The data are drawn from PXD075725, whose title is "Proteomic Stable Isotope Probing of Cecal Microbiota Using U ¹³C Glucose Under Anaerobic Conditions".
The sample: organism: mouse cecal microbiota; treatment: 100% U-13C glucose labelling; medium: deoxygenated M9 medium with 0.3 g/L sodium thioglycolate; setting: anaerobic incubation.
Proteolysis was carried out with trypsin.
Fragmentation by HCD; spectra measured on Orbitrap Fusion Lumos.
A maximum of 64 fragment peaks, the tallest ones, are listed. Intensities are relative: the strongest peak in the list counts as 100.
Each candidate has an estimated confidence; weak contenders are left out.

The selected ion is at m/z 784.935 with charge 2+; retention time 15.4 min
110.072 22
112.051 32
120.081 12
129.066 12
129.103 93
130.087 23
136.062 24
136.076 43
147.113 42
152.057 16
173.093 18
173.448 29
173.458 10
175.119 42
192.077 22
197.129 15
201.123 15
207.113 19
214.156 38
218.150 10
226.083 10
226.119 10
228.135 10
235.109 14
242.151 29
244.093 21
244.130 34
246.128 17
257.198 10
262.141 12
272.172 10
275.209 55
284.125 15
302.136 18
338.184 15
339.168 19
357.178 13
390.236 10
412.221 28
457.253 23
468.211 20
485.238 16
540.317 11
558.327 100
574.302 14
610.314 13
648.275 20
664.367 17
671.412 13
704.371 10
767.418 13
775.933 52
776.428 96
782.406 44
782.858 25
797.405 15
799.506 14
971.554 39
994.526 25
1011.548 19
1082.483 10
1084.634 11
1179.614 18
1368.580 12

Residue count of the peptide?
14 residues long.

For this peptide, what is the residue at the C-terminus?
K (lysine).

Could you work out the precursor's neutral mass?
Neutral mass = 2 × (m/z − 1.00728) = 1567.855 Da.

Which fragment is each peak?
  147.11 y1 +K
  275.21 y2 +K
  390.24 y3 +D
  558.33 y5 +PA
  671.41 y6 +I
  799.51 y7 +K
  971.55 y9 +GD
  1084.63 y10 +L
  664.37 y12++ +NE
  242.15 b2 +QL
  485.24 b4 +NE
  1011.55 b9
  129.10 y1-H2O
  130.09 y1-NH3
  257.20 y2-H2O
  540.32 y5-H2O
  338.18 b3-H2O
  339.17 b3-NH3
  468.21 b4-NH3
  994.53 b9-NH3
  214.16 a2
  775.93 prec-H2O++
  776.43 prec-NH3++
  226.08 internal-NE-H2O
  228.14 internal-LN
  244.09 internal-NE
  244.13 internal-DK
  284.13 internal-PAD
  357.18 internal-LNE
  412.22 internal-PADK

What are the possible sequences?
QLNELGDKIPADKK
Match probability: 99%

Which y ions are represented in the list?
y1, y2, y3, y5, y6, y7, y9, y10 and y12.

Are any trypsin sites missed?
2, namely after K8 and K13.

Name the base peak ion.
The ion y5 gives the peak at m/z 558.327; it corresponds to the last 5 residues (PADKK), charge 1+.

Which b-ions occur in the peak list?
b2, b4 and b9.